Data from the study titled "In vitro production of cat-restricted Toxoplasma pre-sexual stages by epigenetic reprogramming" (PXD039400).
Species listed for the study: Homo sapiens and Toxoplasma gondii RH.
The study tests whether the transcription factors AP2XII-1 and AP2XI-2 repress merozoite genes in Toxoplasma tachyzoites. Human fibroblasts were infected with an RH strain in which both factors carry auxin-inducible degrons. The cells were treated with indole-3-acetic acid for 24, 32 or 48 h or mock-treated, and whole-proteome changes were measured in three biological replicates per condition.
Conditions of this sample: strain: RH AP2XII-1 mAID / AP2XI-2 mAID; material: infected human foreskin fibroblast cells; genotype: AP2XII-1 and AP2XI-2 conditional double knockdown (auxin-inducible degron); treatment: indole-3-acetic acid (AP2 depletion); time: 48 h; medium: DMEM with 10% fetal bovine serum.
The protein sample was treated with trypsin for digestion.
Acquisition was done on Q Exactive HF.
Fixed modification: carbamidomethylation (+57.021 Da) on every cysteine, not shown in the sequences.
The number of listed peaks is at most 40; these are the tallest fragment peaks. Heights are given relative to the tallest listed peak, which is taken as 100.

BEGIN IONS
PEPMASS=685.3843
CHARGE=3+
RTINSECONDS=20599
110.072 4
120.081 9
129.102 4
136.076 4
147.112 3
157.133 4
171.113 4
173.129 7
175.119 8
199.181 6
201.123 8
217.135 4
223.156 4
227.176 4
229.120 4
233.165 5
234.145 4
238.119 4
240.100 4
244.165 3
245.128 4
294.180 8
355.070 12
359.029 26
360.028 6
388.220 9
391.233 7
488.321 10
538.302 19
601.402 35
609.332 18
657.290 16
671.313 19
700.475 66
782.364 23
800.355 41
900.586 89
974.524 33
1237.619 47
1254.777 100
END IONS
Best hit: HLSDM(ox)VTPTGVSIVLSLLR - fairly high
Modified residues: oxidation on M5
Chemical formula: C90H156N24O28S
Monoisotopic mass: 2053.1242 Da
Intensity explained: 59%
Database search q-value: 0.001
Protein: Nucleolar protein 9 (BN1205_086490, V4YZN6)
Location: 576-594
Taxon: Toxoplasma gondii
Order not shown by the fragments: H1-T7, P8-V11, S12-I13, S16-L18
Ions assigned: 175.119 -> y1 +R, 488.321 -> y4 +SLL, 601.402 -> y5 +L, 700.475 -> y6 +V, 900.586 -> y8 +SI, 1254.777 -> y12, 800.355 -> b7, 782.364 -> b7-H2O, 223.156 -> a2, 173.129 -> LS-CO internal, 199.181 -> LL-CO internal, 201.123 -> LS internal, 227.176 -> LL internal, 110.072 -> Imm-H